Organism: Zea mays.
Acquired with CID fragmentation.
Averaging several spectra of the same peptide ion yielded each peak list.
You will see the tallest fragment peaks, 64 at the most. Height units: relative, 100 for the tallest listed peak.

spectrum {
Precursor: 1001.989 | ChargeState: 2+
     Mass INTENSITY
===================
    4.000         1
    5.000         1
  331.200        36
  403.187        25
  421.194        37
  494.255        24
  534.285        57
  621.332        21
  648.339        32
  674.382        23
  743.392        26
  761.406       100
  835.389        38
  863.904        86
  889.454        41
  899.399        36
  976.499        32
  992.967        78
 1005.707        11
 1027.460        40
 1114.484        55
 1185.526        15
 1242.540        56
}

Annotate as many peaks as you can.
y3 +SPK = 331.200, y4 +Y = 494.255, y9 = 899.399, y11 +GA = 1027.460, y12 +S = 1114.484, y13 +A = 1185.526, y14 +G = 1242.540, y19^2 = 835.389, y20^2 +G = 863.904, b4 = 421.194, b5 +L = 534.285, b7 +GG = 648.339, b8 +I = 761.406, b10 +GA = 889.454, b11 +S = 976.499, b4-H2O = 403.187, b8-H2O = 743.392, prec-H2O^2 = 992.967

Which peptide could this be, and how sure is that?
YIGSLGGIGASGAGSSSSYSPK (prob. 99%)

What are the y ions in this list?
y3, y4, y9, y11, y12, y13, y14, y19 and y20.

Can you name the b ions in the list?
b4, b5, b7, b8, b10 and b11.